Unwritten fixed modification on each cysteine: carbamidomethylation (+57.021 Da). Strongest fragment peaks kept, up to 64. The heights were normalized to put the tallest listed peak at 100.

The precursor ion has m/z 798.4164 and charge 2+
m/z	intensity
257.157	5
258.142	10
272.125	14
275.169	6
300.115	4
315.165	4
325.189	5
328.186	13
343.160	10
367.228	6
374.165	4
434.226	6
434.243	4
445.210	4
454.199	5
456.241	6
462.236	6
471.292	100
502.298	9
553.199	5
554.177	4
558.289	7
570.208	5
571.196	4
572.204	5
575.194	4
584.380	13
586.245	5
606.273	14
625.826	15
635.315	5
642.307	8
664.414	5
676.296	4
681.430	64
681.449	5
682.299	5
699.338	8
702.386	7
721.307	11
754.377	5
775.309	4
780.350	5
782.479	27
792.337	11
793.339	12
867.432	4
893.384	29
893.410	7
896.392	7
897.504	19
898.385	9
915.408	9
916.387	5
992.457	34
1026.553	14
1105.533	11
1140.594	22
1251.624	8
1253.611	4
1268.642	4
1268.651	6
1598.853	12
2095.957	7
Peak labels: {"275.169": "y2 +QK", "471.292": "y4 +PV", "584.380": "y5 +L", "681.430": "y6 +P", "782.479": "y7 +T", "897.504": "y8 +D", "1026.553": "y9 +E", "1140.594": "y10 +N", "1268.651": "y11 +Q", "328.186": "b3 +DLV", "456.241": "b4 +Q", "699.338": "b6 +NE", "915.408": "b8 +DT", "258.142": "y2-NH3", "664.414": "y6-NH3", "1251.624": "y11-NH3", "625.826": "y11-H2O(2+)", "682.299": "b6-NH3", "898.385": "b8-NH3", "325.189": "int PVQ"}
Putative IDs:
1. DLVQNEDTPLPVQK (confidence 99%)
Modified residues: none
Calculated monoisotopic mass: 1594.8203 Da
Mass error: -1.3 ppm
Matched intensity: 52%
Bonds covered: 9 of 13
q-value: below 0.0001
Species: Schizosaccharomyces pombe
Precursor neutral mass: 1594.818 Da
Residues the ladder does not order: D1-V3, P11-V12, Q13-K14

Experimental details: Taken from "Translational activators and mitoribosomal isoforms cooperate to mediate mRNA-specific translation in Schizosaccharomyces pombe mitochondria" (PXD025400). organism=Schizosaccharomyces pombe 927. The sample: material: mitochondria; extract: anti-cMyc immunoprecipitate. Proteins were cut into peptides with trypsin. Source instrument: timsTOF Pro.